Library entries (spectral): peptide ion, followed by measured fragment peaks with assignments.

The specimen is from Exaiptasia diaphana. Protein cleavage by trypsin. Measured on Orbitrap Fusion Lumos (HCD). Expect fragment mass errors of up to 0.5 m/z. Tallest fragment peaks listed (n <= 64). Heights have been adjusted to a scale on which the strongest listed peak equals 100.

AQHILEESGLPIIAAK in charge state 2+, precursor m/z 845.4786
110.2 13 immonium H
120.1 19
129.1 36 y1-H2O
130.2 16
136.1 13
143.1 21
147.2 23 y1
175.1 17
183.1 20 b2-NH3
200.1 18 b2
201.1 19 y2-NH3
211.2 15
218.2 17 y2
223.2 24
243.2 15
251.2 17
258.2 27
271.2 16 y3-H2O
289.2 23 y3
297.2 13
319.2 19 b3-H2O
324.2 13
329.3 13
337.2 100 b3
338.1 13
341.2 13
395.3 15
402.3 20 y4
415.2 14
422.3 17 a4
450.3 39 b4
516.2 13
563.4 15 b5
612.5 59 y6
613.4 17 y6 isotope
692.4 16 b6
746.5 15
782.6 19 y8
821.5 13 b7
827.4 16
836.6 15 parent-H2O²⁺
869.6 15 y9
890.5 30 b8-H2O
891.5 15
893.5 19
894.5 16
965.5 17 b9
989.5 21
990.5 14
998.6 17 y10
1025.5 66
1026.5 35
1078.6 25 b10
1079.5 15 b10 isotope
1118.6 26
1119.6 18
1127.7 27 y11
1162.7 16
1189.7 21
1190.7 16
1240.8 42 y12
1241.8 22 y12 isotope
1347.7 17
1353.8 13 y13
Certainty: 0.99

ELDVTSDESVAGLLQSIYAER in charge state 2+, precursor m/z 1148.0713
130.1 19
175.1 26 y1
187.2 13
201.1 10
204.2 11
213.0 11
215.1 16 a2
225.1 11 b2-H2O
244.2 14
298.2 14
304.2 10 y2
314.1 10
316.3 12
340.3 34 b3-H2O
358.2 35 b3
375.3 17 y3
387.2 23
397.1 10
411.2 19
514.4 12
538.3 35 y4
539.3 18
540.3 27 b5-H2O
541.3 9 b5-H2O isotope
588.2 10
601.3 11
635.5 10
650.8 13
670.5 9
703.4 10
738.4 46 y6
754.2 11
757.5 12
760.5 10
815.5 11
835.6 11
847.3 14
849.8 12
864.3 12
866.5 28 y7
867.4 15 y7 isotope
912.5 12
914.8 15
920.5 10
952.5 9
958.4 12 b9-H2O
979.6 61 y8
980.6 23 y8 isotope
1003.5 10
1024.8 12
1056.6 19
1057.5 14
1075.9 13
1092.8 23 y9
1101.7 11
1150.6 43
1220.7 100 y11
1221.7 54 y11 isotope
1222.7 17
1319.8 25 y12
1320.8 10 y12 isotope
1406.8 29 y13
1407.8 17 y13 isotope
1535.8 10 y14
Certainty: 0.99

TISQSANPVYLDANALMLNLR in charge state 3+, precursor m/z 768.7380
120.1 100
129.1 48
136.1 73 immonium Y
169.2 33
171.2 43
175.1 36 y1
183.2 26
185.2 29
187.1 91 a2
199.1 45
201.1 42
213.2 27
215.2 48 b2
216.2 28
229.1 31
242.2 25
258.2 39 y4²⁺
286.2 35
294.2 39
299.2 36
339.2 29
357.3 46
402.3 30 y3
427.3 28
428.3 28
442.2 28
470.3 28
515.4 41 y4
525.3 25
557.4 28
588.4 33
613.4 30 y11-H2O²⁺
638.5 27
641.5 27
646.4 80 y5
647.5 35 y5 isotope
655.5 32
656.3 31
684.4 45
685.3 36
691.5 27
702.4 54 b7
740.5 29
751.5 42
755.4 33
759.5 91 y6
760.5 47 y6 isotope
784.6 40
785.5 27
826.5 34
830.6 44 y7
831.6 27 y7 isotope
838.5 26
889.9 26
944.6 62 y8
945.5 32 y8 isotope
967.6 31
1015.6 38 y9
1016.6 27 y9 isotope
1079.7 36
1080.7 27
1130.6 58 y10
1131.6 31 y10 isotope
1406.8 37 y12
Certainty: 0.99

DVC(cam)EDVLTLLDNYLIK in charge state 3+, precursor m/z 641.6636
120.1 19
130.0 15
133.1 20
136.1 10 immonium Y
147.0 15 y1
187.1 100 a2
188.2 11
199.2 13
215.1 34 b2
230.1 13
257.2 11
260.1 18 y2
290.0 16
373.3 22 y3
375.1 13 b3
391.2 16
393.2 19
405.1 46
411.1 10
412.5 12
429.3 12
430.3 10
457.4 14
461.2 10
465.2 10
478.2 10
499.5 10
504.2 25 b4
505.3 18
506.2 26
510.2 10
512.2 11
528.3 13
530.2 10
574.4 11
575.3 11
602.4 13
603.3 14
606.3 13
619.2 46 b5
620.2 23 b5 isotope
623.3 15
624.3 21
625.3 10
650.4 20 y5
690.5 11
700.4 22
703.4 10
718.3 38 b6
719.4 21 b6 isotope
732.4 10
765.5 67 y6
766.4 26 y6 isotope
831.4 15 b7
833.5 13
878.6 69 y7
879.6 54
880.7 14
914.4 11
915.3 10
991.6 18 y8
992.5 20
1092.7 34 y9
1093.7 16 y9 isotope
Certainty: 0.99

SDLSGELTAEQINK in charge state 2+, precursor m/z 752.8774
120.1 21
129.1 93 y1-H2O
130.1 29
136.1 36
147.1 38 y1
157.1 30
173.1 22
175.2 52 a2
185.2 33 b2-H2O
187.1 29
199.2 22
201.2 54
203.2 46 b2
213.2 19
226.2 25
240.1 21
243.2 22 y2-H2O
244.2 38
258.2 40
261.2 54 y2
272.2 25
274.1 37
288.2 20 a3
298.3 30 b3-H2O
314.1 20
316.2 47 b3
329.2 39
340.1 19
357.3 25 y3-NH3
358.2 21
374.3 40 y3
385.2 39 b4-H2O
387.2 29
401.3 33
403.3 22 b4
412.2 20
430.2 29
458.2 20
484.2 20
485.4 29
502.3 44 y4
514.4 20 y9-H2O²⁺
526.4 22
543.4 36
561.3 20 a6
571.3 29 b6-H2O
589.3 24 b6
631.4 34 y5
670.5 19
688.5 23
702.5 65 y6
703.4 24 y6 isotope
785.5 22 b8-H2O or y7-H2O
793.9 20
803.5 100 y7
804.5 46 y7 isotope
916.6 74 y8
917.6 35 y8 isotope
1045.6 27 y9
1102.6 81 y10
1103.7 43 y10 isotope
1133.6 30
1189.7 76 y11
1190.7 41 y11 isotope
Certainty: 0.99